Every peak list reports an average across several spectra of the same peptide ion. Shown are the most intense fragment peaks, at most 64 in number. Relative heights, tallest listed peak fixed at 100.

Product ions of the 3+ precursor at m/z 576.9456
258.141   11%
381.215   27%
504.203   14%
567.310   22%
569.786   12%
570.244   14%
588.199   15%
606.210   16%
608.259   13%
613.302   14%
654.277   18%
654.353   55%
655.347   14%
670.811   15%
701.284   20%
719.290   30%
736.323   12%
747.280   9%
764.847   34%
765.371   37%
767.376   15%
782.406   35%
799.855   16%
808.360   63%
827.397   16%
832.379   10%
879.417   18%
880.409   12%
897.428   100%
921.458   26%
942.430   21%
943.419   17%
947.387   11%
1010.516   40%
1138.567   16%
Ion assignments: y3 +HPK = 381.215, y5 +SV = 567.310, y6 +S = 654.353, y7 +Q = 782.406, y8 +D = 897.428, y9 +I = 1010.516, y10 +Q = 1138.567, y10++ = 569.786, y11++ +S = 613.302, y12++ +D = 670.811, y13++ +M = 736.323, y14++ +G = 764.847, y15++ +S = 808.360, b3 +LSG = 258.141, b5 +MD = 504.203, b7 +SQ = 719.290, b8 +I = 832.379, b9 +D = 947.387, y7-NH3 = 765.371, y8-H2O = 879.417, y8-NH3 = 880.409, y15-NH3++ = 799.855, b7-H2O = 701.284, y6 iso1 = 655.347
Candidate: LSGMDSQIDQSSVHPK 0.99
PTMs: none; Calculated monoisotopic mass: 1727.8148 Da; Explained intensity: 78%; Backbone bonds with an ion: 12 of 15; Residues the ladder does not order: S12-V13, H14-K16

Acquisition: The sample under study is from Zea mays. The spectra were recorded with CID fragmentation.